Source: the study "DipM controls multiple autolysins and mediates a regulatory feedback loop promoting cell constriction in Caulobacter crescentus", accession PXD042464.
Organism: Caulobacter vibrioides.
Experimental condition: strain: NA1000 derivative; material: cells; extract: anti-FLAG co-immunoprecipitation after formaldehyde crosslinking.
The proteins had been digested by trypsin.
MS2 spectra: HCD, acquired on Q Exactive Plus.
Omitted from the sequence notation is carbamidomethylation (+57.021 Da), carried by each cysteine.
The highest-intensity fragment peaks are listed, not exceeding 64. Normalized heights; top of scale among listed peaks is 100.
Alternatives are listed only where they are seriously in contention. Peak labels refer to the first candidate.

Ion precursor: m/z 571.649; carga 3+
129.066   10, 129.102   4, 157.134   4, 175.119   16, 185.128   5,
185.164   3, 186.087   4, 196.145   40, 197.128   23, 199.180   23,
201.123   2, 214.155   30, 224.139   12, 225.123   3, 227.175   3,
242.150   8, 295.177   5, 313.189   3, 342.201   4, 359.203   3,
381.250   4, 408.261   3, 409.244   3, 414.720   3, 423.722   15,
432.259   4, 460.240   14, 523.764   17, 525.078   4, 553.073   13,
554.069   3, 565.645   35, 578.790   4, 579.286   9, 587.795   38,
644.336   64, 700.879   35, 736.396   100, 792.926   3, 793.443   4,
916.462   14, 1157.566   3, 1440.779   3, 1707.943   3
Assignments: y1 (175.119) | y4 (432.259) | y6++ (359.203) | y7++ (423.722) | y9++ (523.764) | y10++ (587.795) | y11++ (644.336) | y12++ (700.879) | y13++ (736.396) | b2 (242.150) | b3 (313.189) | y7-H2O++ (414.720) | y10-NH3 (1157.566) | y10-H2O++ (578.790) | y10-NH3++ (579.286) | b2-H2O (224.139) | b2-NH3 (225.123) | b3-H2O (295.177) | b4-H2O (408.261) | b4-NH3 (409.244) | a2 (214.155) | prec-H2O+++ (565.645) | internal IA-CO (157.134) | internal IA (185.128) | internal LI-CO (199.180) | internal LI (227.175)
Ranked matches:
1) QIALIQAEEREVSAR	secure
Elemental formula: C72H125N23O25
Calculated mass: 1711.9217 Da
Bonds covered: 9 of 14
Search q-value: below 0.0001
Organism: Caulobacter vibrioides
Precursor neutral mass: 1711.925 Da